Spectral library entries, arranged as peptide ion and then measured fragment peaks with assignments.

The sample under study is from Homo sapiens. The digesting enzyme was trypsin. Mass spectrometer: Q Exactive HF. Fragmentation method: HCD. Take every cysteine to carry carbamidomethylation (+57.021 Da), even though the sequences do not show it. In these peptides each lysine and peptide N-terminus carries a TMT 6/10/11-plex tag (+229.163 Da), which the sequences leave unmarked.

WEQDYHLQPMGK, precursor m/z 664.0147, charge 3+
mz:110.072 relInt:999 id:imm(H)
mz:136.076 relInt:210 id:imm(Y)
mz:153.102 relInt:33
mz:158.045 relInt:43
mz:166.061 relInt:23
mz:173.150 relInt:41
mz:176.160 relInt:22
mz:183.149 relInt:57
mz:186.153 relInt:37
mz:188.160 relInt:33
mz:208.228 relInt:58
mz:211.144 relInt:36
mz:223.155 relInt:36 id:int HL-CO
mz:229.167 relInt:27
mz:230.170 relInt:594 id:tag ion
mz:230.176 relInt:29
mz:248.181 relInt:63
mz:251.150 relInt:44 id:int HL
mz:273.134 relInt:44 id:int YH-CO
mz:284.103 relInt:22
mz:301.129 relInt:95 id:int YH
mz:313.243 relInt:23
mz:361.198 relInt:34
mz:376.276 relInt:194 id:y1+
mz:386.223 relInt:30
mz:414.213 relInt:44 id:int YHL
mz:416.249 relInt:81 id:b1+
mz:433.297 relInt:249 id:y2+
mz:489.360 relInt:86
mz:521.752 relInt:31
mz:528.379 relInt:34
mz:528.881 relInt:266
mz:530.756 relInt:83
mz:544.754 relInt:56 id:b6++
mz:545.292 relInt:131 id:b2+
mz:564.338 relInt:163 id:y3+
mz:586.397 relInt:28
mz:601.387 relInt:25
mz:629.382 relInt:61
mz:642.936 relInt:97
mz:655.926 relInt:70
mz:658.397 relInt:29
mz:661.390 relInt:529 id:y4+
mz:673.350 relInt:46 id:b3+
mz:699.497 relInt:163
mz:716.392 relInt:35
mz:747.927 relInt:26
mz:771.440 relInt:33
mz:772.421 relInt:117 id:y5-NH3+
mz:787.375 relInt:25
mz:788.377 relInt:963 id:b4+
mz:789.449 relInt:30 id:y5+
mz:901.634 relInt:25
mz:902.532 relInt:36 id:y6+
mz:902.636 relInt:103
mz:923.446 relInt:122 id:a5+
mz:951.441 relInt:492 id:b5+
mz:952.604 relInt:22
mz:1017.660 relInt:31
mz:1060.507 relInt:30 id:a6+
mz:1088.500 relInt:31 id:b6+
mz:1130.747 relInt:61
mz:1156.729 relInt:29
mz:1173.759 relInt:60
Posterior probability: 99%

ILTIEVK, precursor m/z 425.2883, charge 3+
mz:110.072 relInt:16
mz:120.081 relInt:248
mz:138.091 relInt:13
mz:157.097 relInt:15
mz:163.087 relInt:175
mz:173.150 relInt:44
mz:175.119 relInt:17
mz:175.156 relInt:14
mz:176.160 relInt:17
mz:183.113 relInt:182
mz:186.153 relInt:36
mz:187.144 relInt:27 id:int LT-CO
mz:188.160 relInt:21
mz:191.081 relInt:159
mz:199.180 relInt:12
mz:201.123 relInt:39
mz:209.198 relInt:33
mz:211.108 relInt:14
mz:215.139 relInt:35 id:int LT
mz:222.157 relInt:14
mz:229.167 relInt:24
mz:230.170 relInt:620 id:tag ion
mz:230.176 relInt:37
mz:233.165 relInt:34
mz:238.176 relInt:15 id:y2++
mz:248.181 relInt:28
mz:278.704 relInt:23
mz:304.165 relInt:23
mz:314.256 relInt:14
mz:315.259 relInt:233 id:a1+
mz:331.254 relInt:42
mz:342.251 relInt:15
mz:342.270 relInt:35
mz:343.254 relInt:539 id:b1+
mz:359.249 relInt:29 id:y1-NH3+
mz:375.272 relInt:41
mz:376.276 relInt:999 id:y1+
mz:386.260 relInt:15
mz:428.343 relInt:55 id:a2+
mz:433.297 relInt:241
mz:455.334 relInt:28
mz:456.338 relInt:587 id:b2+
mz:474.341 relInt:26
mz:475.344 relInt:517 id:y2+
mz:513.360 relInt:170
mz:513.394 relInt:38
mz:522.278 relInt:29
mz:529.391 relInt:100 id:a3+
mz:538.372 relInt:15
mz:539.376 relInt:470 id:b3-H2O+
mz:546.382 relInt:187
mz:556.383 relInt:18
mz:557.386 relInt:704 id:b3+
mz:586.376 relInt:128 id:y3-H2O+
mz:598.449 relInt:12
mz:604.387 relInt:247 id:y3+
mz:624.465 relInt:13
mz:626.445 relInt:26
mz:642.475 relInt:37 id:a4+
mz:652.460 relInt:78 id:b4-H2O+
mz:670.470 relInt:90 id:b4+
mz:717.470 relInt:16 id:y4+
mz:771.519 relInt:21 id:a5+
mz:799.512 relInt:66 id:b5+
Posterior probability: 99%